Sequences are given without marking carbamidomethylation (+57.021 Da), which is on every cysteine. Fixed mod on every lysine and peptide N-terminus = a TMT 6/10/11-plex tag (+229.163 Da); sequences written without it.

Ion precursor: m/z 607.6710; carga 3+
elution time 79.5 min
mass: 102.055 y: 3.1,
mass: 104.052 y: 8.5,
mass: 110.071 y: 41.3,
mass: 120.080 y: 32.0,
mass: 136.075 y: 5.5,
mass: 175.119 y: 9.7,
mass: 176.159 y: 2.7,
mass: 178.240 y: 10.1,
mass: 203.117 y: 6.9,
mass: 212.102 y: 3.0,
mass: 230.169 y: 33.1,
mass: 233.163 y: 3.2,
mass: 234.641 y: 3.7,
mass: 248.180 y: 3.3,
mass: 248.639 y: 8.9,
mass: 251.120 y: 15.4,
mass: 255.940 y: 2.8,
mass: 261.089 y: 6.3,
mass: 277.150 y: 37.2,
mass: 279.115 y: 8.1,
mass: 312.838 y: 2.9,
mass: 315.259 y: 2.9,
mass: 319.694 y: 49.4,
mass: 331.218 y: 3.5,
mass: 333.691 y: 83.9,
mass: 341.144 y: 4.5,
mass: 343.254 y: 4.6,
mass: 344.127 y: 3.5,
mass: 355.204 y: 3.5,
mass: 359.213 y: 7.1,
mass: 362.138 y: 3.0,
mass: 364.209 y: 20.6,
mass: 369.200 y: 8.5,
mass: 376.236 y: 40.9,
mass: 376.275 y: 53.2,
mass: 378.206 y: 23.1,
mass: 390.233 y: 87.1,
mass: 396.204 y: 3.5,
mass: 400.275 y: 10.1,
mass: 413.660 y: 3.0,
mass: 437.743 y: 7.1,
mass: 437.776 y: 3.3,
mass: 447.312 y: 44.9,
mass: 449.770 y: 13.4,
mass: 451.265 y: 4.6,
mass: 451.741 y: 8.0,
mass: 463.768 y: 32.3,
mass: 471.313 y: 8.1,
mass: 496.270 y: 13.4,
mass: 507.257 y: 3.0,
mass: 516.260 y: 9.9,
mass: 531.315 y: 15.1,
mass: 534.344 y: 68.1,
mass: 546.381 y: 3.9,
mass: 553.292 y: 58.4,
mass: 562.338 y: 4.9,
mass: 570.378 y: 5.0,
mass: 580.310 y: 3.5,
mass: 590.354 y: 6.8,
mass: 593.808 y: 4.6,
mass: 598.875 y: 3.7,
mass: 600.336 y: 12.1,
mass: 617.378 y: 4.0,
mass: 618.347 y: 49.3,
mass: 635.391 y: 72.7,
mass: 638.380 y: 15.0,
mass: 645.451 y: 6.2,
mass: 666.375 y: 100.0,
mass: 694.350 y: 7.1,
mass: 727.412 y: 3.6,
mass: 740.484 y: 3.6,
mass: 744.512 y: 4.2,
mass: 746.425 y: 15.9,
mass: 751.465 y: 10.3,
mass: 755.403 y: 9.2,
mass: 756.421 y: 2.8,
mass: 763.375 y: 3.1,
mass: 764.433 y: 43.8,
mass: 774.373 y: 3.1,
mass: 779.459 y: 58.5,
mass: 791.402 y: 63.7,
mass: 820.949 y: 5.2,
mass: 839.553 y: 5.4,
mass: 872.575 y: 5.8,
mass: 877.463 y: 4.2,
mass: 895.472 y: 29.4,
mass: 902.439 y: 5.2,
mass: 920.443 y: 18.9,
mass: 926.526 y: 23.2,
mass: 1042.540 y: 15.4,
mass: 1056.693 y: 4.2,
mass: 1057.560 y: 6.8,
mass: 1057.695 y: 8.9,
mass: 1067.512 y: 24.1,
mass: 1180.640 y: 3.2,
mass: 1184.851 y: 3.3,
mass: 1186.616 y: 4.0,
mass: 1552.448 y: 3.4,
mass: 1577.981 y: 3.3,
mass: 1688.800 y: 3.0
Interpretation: EHGLIFMETSAK
Conf.: 99%
Modified residues: only the fixed ones; Molecular formula: C76[13C]8H135N17[15N]2O23S; Monoisotopic mass: 1819.9908 Da; Error: +0.2 ppm; Matched intensity: 64%; Backbone bonds with an ion: 11 of 11; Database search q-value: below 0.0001; Order not fixed by the main ion series: none
Interpreted peaks: immonium E = 102.055 | immonium M = 104.052 | immonium H = 110.071 | immonium F = 120.080 | tag ion = 230.169 | b2^2+ = 248.639 | internal-FM-CO = 251.120 | internal-ME = 261.089 | b3^2+ = 277.150 | internal-FM = 279.115 | a1 = 331.218 | b4^2+ = 333.691 | internal-MET-H2O = 344.127 | b1 = 359.213 | internal-MET = 362.138 | y1 = 376.275 | b5^2+ = 390.233 | y2 = 447.312 | b6^2+ = 463.768 | b2 = 496.270 | y3 = 534.344 | b3 = 553.292 | b8^2+ = 593.808 | y4-H2O = 617.378 | y4 = 635.391 | a4 = 638.380 | b4 = 666.375 | y5-H2O = 746.425 | a5 = 751.465 | y5 = 764.433 | b5 = 779.459 | y6-H2O = 877.463 | y6 = 895.472 | b6 = 926.526 | y7 = 1042.540 | b7 = 1057.560 | b8 = 1186.616
Likely also present: VAMSHFEPNEYIR, charge 3, m/z 607.98; its peaks: y1 = 175.119 | b2 = 400.275 | y3 = 451.265 | b3 = 531.315 | y4 = 580.310 | b4 = 618.347 | y5 = 694.350 | b5 = 755.403 | y6 = 791.402 | y7 = 920.443 | y8 = 1067.512

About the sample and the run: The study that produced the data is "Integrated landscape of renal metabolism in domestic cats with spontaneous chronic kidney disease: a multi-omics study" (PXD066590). Biological source: Felis catus. The sample: material: kidney cortex. Digestion enzyme: trypsin. Measurements were performed with Orbitrap Fusion Lumos as the instrument.